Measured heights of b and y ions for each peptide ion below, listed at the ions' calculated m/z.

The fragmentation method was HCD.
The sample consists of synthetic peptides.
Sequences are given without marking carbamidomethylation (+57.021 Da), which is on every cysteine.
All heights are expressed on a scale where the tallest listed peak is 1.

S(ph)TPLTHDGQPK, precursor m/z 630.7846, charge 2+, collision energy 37
(147.113; 0.13) (y(1))
(244.166; 1.00) (y(2))
(341.169; 0.06) (y(6) 2+)
(372.224; 0.02) (y(3))
(391.693; 0.16) (y(7) 2+)
(429.246; 0.26) (y(4))
(448.235; 0.08) (y(8) 2+)
(496.762; 0.40) (y(9) 2+)
(544.273; 0.26) (y(5))
(547.285; 0.16) (y(10) 2+)
(681.331; 0.34) (y(6))
(782.379; 0.56) (y(7))
(895.463; 0.37) (y(8))
(992.516; 0.16) (y(9))

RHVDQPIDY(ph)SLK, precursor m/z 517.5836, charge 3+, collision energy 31
(147.113; 0.10) (y(1))
(147.587; 0.03) (b(2) 2+)
(197.121; 0.03) (b(3) 2+)
(254.635; 0.42) (b(4) 2+)
(260.197; 0.04) (y(2))
(294.167; 0.22) (b(2))
(318.664; 0.53) (b(5) 2+)
(347.229; 0.07) (y(3))
(367.191; 0.12) (b(6) 2+)
(393.236; 0.15) (b(3))
(458.215; 0.52) (y(7) 2+)
(481.246; 0.02) (b(8) 2+)
(508.263; 0.72) (b(4))
(590.259; 0.21) (y(4))
(636.321; 1.00) (b(5))
(705.286; 0.97) (y(5))
(818.370; 0.38) (y(6))
(915.422; 0.61) (y(7))

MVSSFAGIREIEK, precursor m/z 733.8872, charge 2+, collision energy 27
(147.113; 0.30) (y(1))
(231.116; 0.52) (b(2))
(276.155; 0.19) (y(2))
(318.148; 0.19) (b(3))
(389.239; 0.07) (y(3))
(539.771; 0.07) (b(10) 2+)
(552.249; 0.04) (b(5))
(575.317; 0.19) (y(10) 2+)
(618.833; 1.00) (y(11) 2+)
(623.286; 0.07) (b(6))
(668.367; 0.22) (y(12) 2+)
(674.383; 0.15) (y(5))
(844.489; 0.44) (y(7))
(915.526; 0.52) (y(8))
(1062.594; 0.30) (y(9))
(1078.535; 0.15) (b(10))
(1149.626; 0.22) (y(10))
(1191.619; 0.26) (b(11))
(1236.658; 0.93) (y(11))
(1320.662; 0.33) (b(12))
(1335.727; 0.07) (y(12))

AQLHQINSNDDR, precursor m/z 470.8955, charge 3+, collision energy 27
(175.119; 0.32) (y(1))
(200.103; 0.58) (b(2))
(260.112; 0.02) (y(4) 2+)
(289.656; 0.13) (b(5) 2+)
(290.146; 0.70) (y(2))
(303.628; 0.07) (y(5) 2+)
(313.187; 0.03) (b(3))
(346.198; 0.04) (b(6) 2+)
(360.649; 0.03) (y(6) 2+)
(403.219; 0.08) (b(7) 2+)
(405.173; 0.42) (y(3))
(446.735; 0.05) (b(8) 2+)
(450.246; 0.13) (b(4))
(481.220; 0.02) (y(8) 2+)
(519.216; 0.44) (y(4))
(549.750; 0.40) (y(9) 2+)
(561.270; 0.05) (b(10) 2+)
(578.305; 0.40) (b(5))
(606.248; 1.00) (y(5))
(670.321; 0.04) (y(11) 2+)
(691.389; 0.29) (b(6))
(720.291; 0.71) (y(6))
(805.432; 0.09) (b(7))
(833.375; 0.21) (y(7))
(892.464; 0.02) (b(8))
(961.433; 0.37) (y(8))
(1098.492; 0.02) (y(9))

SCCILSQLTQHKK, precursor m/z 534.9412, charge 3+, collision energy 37
(147.113; 0.54) (y(1))
(248.070; 0.58) (b(2))
(275.208; 0.27) (y(2))
(408.101; 0.24) (b(3))
(412.267; 0.46) (y(3))
(485.277; 0.34) (y(8) 2+)
(521.185; 0.09) (b(4))
(540.325; 0.18) (y(4))
(541.819; 0.25) (y(9) 2+)
(598.362; 0.25) (y(10) 2+)
(641.373; 0.75) (y(5))
(678.377; 0.24) (y(11) 2+)
(754.457; 0.49) (y(6))
(882.516; 0.09) (y(7))
(969.548; 1.00) (y(8))
(1082.632; 0.59) (y(9))

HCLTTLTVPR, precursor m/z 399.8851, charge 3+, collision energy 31
(175.119; 0.20) (y(1))
(256.618; 0.04) (b(4) 2+)
(272.172; 0.54) (y(2))
(298.097; 0.40) (b(2))
(371.240; 0.22) (y(3))
(411.181; 0.14) (b(3))
(472.288; 1.00) (y(4))
(512.229; 0.06) (b(4))
(585.372; 0.18) (y(5))
(613.276; 0.11) (b(5))
(686.420; 0.05) (y(6))
(726.360; 0.02) (b(6))

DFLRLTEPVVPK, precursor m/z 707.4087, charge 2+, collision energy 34
(147.113; 0.12) (y(1))
(244.166; 1.00) (y(2))
(263.103; 0.02) (b(2))
(343.234; 0.07) (y(3))
(438.235; 0.02) (b(7) 2+)
(486.761; 0.07) (b(8) 2+)
(532.288; 0.02) (b(4))
(539.355; 0.02) (y(5))
(649.895; 0.02) (y(11) 2+)
(746.420; 0.02) (b(6))
(875.462; 0.20) (b(7))
(972.515; 0.01) (b(8))
(1071.583; 0.23) (b(9))
(1170.652; 0.33) (b(10))

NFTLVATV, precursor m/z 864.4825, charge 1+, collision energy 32
(219.134; 0.09) (y(2))
(262.119; 1.00) (b(2))
(290.171; 0.04) (y(3))
(363.166; 0.65) (b(3))
(476.250; 0.33) (b(4))
(575.319; 0.21) (b(5))
(646.356; 0.09) (b(6))
(747.404; 0.04) (b(7))

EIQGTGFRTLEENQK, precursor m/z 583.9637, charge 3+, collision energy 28
(147.113; 0.04) (y(1))
(243.134; 0.08) (b(2))
(275.171; 0.02) (y(2))
(371.193; 0.02) (b(3))
(389.214; 0.04) (y(3))
(509.270; 0.05) (y(8) 2+)
(518.257; 0.05) (y(4))
(582.804; 0.06) (y(9) 2+)
(611.315; 0.36) (y(10) 2+)
(647.299; 0.07) (y(5))
(661.839; 0.15) (y(11) 2+)
(681.338; 0.11) (b(12) 2+)
(690.349; 1.00) (y(12) 2+)
(754.379; 0.56) (y(13) 2+)
(760.384; 0.02) (y(6))
(861.431; 0.02) (y(7))

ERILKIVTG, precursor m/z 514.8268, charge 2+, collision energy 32
(177.087; 0.82) (y(2))
(276.155; 0.13) (y(3))
(286.151; 0.07) (b(2))
(320.711; 0.02) (b(5) 2+)
(377.253; 0.42) (b(6) 2+)
(399.235; 0.03) (b(3))
(426.787; 0.50) (b(7) 2+)
(450.305; 0.14) (y(8) 2+)
(477.311; 0.10) (b(8) 2+)
(512.319; 0.31) (b(4))
(517.334; 0.03) (y(5))
(640.414; 1.00) (b(5))
(753.498; 0.68) (b(6))
(852.567; 0.45) (b(7))

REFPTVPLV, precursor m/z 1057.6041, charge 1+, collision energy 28
(286.151; 0.53) (b(2))
(328.223; 0.35) (y(3))
(427.292; 0.13) (y(4))
(433.219; 0.43) (b(3))
(625.392; 0.24) (y(6))
(631.320; 0.31) (b(5))
(730.388; 1.00) (b(6))
(772.460; 0.27) (y(7))
(940.525; 0.60) (b(8))

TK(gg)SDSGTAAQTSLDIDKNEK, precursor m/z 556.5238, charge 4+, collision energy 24
(147.113; 0.06) (y(1))
(317.146; 0.04) (b(5) 2+)
(344.193; 0.07) (b(2))
(396.180; 0.06) (b(7) 2+)
(430.889; 0.07) (y(11) 3+)
(431.225; 0.10) (b(3))
(431.699; 0.15) (b(8) 2+)
(454.568; 0.10) (y(12) 3+)
(467.217; 0.05) (b(9) 2+)
(478.247; 0.07) (y(13) 3+)
(487.761; 0.04) (y(8) 2+)
(511.930; 0.04) (y(14) 3+)
(531.277; 0.19) (y(9) 2+)
(546.252; 0.05) (b(4))
(581.801; 0.62) (y(10) 2+)
(645.830; 0.57) (y(11) 2+)
(681.349; 1.00) (y(12) 2+)
(690.305; 0.24) (b(6))
(716.868; 0.55) (y(13) 2+)
(767.391; 0.10) (y(14) 2+)
(791.353; 0.24) (b(7))
(795.902; 0.04) (y(15) 2+)
(861.431; 0.10) (y(7))
(862.390; 0.18) (b(8))
(933.427; 0.06) (b(9))
(974.515; 0.04) (y(8))
(1162.595; 0.07) (y(10))